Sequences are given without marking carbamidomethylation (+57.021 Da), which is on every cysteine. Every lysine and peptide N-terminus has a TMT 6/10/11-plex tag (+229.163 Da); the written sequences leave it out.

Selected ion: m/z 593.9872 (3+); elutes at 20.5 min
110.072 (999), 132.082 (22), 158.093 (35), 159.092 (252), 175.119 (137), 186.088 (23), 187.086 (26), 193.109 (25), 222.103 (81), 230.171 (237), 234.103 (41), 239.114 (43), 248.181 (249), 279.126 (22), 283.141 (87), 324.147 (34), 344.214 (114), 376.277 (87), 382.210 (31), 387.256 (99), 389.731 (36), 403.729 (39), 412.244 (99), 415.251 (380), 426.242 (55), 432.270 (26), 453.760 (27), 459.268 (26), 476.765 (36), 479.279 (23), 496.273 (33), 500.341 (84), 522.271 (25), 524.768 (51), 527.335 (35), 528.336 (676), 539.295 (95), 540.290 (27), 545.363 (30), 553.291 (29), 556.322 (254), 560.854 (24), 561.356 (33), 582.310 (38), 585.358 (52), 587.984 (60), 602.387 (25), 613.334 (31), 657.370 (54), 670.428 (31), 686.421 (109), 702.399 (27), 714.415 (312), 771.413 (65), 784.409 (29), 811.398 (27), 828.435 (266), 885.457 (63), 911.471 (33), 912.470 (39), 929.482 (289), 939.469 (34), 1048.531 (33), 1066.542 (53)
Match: NALWHTGNTPGQVR
Assignment confidence: near certain
Mods: only the fixed ones
Calculated monoisotopic mass: 1778.9379 Da
Residues whose order the peaks leave open: G11-V13
Assignments:
175.119	y1
459.268	y4
556.322	y5
657.370	y6
771.413	y7
828.435	y8
929.482	y9
1066.542	y10
344.214	b1
415.251	b2
528.336	b3
714.415	b4
426.242	b5(2+)
476.765	b6(2+)
158.093	y1-NH3
539.295	y5-NH3
911.471	y9-H2O
1048.531	y10-H2O
524.768	y10-H2O(2+)
496.273	b7-H2O(2+)
553.291	b8-H2O(2+)
387.256	a2
500.341	a3
686.421	a4
587.984	prec-H2O(3+)
186.088	GQ internal
239.114	HT internal
283.141	PGQ internal
324.147	WH internal
382.210	PGQV internal
110.072	H immonium
159.092	W immonium
230.171	tag ion

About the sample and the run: The sample material stems from Homo sapiens. Enzyme used for proteolysis: trypsin. Instrument: Q Exactive (fragmentation by HCD).